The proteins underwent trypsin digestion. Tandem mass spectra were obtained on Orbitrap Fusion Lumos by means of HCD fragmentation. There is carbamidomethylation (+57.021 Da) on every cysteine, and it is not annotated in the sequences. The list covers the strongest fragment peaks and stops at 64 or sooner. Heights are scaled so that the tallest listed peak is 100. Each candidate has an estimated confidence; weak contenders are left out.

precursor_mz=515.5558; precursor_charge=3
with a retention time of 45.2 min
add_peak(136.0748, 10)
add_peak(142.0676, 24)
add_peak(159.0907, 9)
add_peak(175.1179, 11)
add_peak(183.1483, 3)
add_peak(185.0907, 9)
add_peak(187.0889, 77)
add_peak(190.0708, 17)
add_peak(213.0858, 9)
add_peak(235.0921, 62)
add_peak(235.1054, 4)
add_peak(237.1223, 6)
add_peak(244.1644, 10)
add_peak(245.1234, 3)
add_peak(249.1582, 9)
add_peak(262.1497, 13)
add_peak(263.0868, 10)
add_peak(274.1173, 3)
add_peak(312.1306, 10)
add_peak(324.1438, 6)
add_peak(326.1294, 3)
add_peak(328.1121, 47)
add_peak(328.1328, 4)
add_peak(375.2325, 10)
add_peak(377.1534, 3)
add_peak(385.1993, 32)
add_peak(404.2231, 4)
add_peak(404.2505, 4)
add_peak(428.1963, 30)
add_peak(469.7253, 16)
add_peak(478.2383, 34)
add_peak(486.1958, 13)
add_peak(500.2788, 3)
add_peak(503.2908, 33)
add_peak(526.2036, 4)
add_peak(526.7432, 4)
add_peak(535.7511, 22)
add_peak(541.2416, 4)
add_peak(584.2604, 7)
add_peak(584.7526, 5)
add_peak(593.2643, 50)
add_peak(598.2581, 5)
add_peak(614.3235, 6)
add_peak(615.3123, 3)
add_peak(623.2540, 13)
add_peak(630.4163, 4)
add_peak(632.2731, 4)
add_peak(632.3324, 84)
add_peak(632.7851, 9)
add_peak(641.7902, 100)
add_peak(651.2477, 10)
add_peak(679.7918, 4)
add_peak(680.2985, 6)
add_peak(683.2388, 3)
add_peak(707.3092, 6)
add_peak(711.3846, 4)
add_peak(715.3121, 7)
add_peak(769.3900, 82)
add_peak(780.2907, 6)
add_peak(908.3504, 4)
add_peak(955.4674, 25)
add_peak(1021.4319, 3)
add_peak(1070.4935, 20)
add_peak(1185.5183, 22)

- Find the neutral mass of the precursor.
  1543.646 Da, which is the difference m/z − 1.00728 multiplied by 3.

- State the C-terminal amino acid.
  Arginine, written R.

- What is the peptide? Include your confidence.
  MMPDDWHEQLSR
Estimated confidence: confident, 99%

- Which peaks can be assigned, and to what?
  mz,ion
175.12,y1
262.15,y2
375.23,y3
503.29,y4
632.33,y5
769.39,y6
385.20,y6++
955.47,y7
478.24,y7++
1070.49,y8
535.75,y8++
1185.52,y9
593.26,y9++
641.79,y10++
428.20,y10+++
707.31,y11++
263.09,b2
245.12,y2-NH3
614.32,y5-H2O
615.31,y5-NH3
469.73,y7-NH3++
526.74,y8-H2O++
584.26,y9-H2O++
584.75,y9-NH3++
632.79,y10-H2O++
235.09,a2
185.09,internal PD-CO
213.09,internal PD
324.14,internal WH
328.11,internal PDD
651.25,internal PDDWH
780.29,internal PDDWHE
159.09,W immonium